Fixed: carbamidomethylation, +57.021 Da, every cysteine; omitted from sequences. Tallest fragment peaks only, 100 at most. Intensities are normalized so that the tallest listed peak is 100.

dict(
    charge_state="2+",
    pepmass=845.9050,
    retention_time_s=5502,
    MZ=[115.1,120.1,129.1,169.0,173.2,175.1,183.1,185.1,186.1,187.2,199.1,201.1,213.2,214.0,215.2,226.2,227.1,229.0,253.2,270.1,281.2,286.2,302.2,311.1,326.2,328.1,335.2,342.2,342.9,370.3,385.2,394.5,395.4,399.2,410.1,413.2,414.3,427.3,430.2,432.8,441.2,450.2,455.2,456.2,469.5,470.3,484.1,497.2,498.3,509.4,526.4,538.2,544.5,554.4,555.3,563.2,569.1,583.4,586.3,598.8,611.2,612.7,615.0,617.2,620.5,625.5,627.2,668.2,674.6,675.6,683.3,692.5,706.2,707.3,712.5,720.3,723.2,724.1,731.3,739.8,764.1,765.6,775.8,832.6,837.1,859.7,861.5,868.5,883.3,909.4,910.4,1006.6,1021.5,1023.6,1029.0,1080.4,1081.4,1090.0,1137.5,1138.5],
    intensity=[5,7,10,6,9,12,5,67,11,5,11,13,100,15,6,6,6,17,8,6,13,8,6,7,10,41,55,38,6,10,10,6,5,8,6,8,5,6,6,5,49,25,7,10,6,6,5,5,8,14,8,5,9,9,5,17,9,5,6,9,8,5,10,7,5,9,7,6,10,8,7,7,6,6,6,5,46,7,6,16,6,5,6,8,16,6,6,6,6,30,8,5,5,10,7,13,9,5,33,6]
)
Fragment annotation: 175.1 (y1), 335.2 (y2), 450.2 (y3), 563.2 (y4), 723.2 (y5), 909.4 (y6), 1080.4 (y8), 1137.5 (y9), 683.3 (y11^2+), 739.8 (y12^2+), 213.2 (b2), 326.2 (b3), 441.2 (b4), 554.4 (b5), 185.1 (a2), 413.2 (a4), 526.4 (a5), 583.4 (a6), 837.1 (parent-18^2+), 724.1 (y5 isotope), 910.4 (y6 isotope), 1081.4 (y8 isotope), 1138.5 (y9 isotope)
Best match: VLIDLGGNWCLDCR, probability 0.99
Theoretical neutral mass: 1689.7967 Da
Intensity explained: 47%
Measured neutral mass: 1689.795 Da
Residues the ladder does not order: V1-L2, G7-N8

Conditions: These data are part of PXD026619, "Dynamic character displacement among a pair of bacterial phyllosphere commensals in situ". The study's record names Rhizobium sp. Leaf68 and Sphingomonas sp. Leaf257. Protein digestion was performed with trypsin. Setup: Orbitrap Fusion, HCD. Fragment tolerance: 0.5 m/z.